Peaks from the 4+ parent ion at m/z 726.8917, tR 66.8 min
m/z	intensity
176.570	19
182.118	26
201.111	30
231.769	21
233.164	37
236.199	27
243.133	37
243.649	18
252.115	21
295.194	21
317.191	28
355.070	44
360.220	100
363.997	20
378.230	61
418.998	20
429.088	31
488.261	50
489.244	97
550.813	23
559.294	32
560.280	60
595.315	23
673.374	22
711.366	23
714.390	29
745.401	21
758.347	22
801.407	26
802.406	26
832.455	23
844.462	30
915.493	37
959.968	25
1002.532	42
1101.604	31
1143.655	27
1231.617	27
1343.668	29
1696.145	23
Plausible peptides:
1. VGSGAPVYLSAVLEYLAAEVLELAGN[+0.9840]AAR	fairly confident, 85%
2. none of these	doubtful, 15%
PTMs: deamidation on N26; Molecular formula: C131H210N32O42; Calculated monoisotopic mass: 2903.5280 Da; Precursor mass error: +3.3 ppm; Matched intensity: 28%; Bond coverage: 9 of 28; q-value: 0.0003; Observed mass: 2903.538 Da; Residues whose order the peaks leave open: V1-L9, S10-A11, L13-V20, G25-N26, A27-R29
What each peak is: 317.19 y3 | 489.24 y5 | 560.28 y6 | 673.37 y7 | 802.41 y8 | 844.46 b9 | 915.49 y9 | 1002.53 b11 | 1101.60 b12

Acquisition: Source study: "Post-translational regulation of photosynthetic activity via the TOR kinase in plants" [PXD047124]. The sample originates from Nicotiana benthamiana. Agroinfiltrated leaves; biotin-labelled proteins enriched on streptavidin beads, or GFP-fusions immunoprecipitated with anti-GFP nanobody beads; on-bead or S-trap trypsin digestion; C18 nanoLC, Q Exactive Plus positive mode, top-10 DDA. The proteins underwent trypsin digestion. Method used for fragmentation: HCD.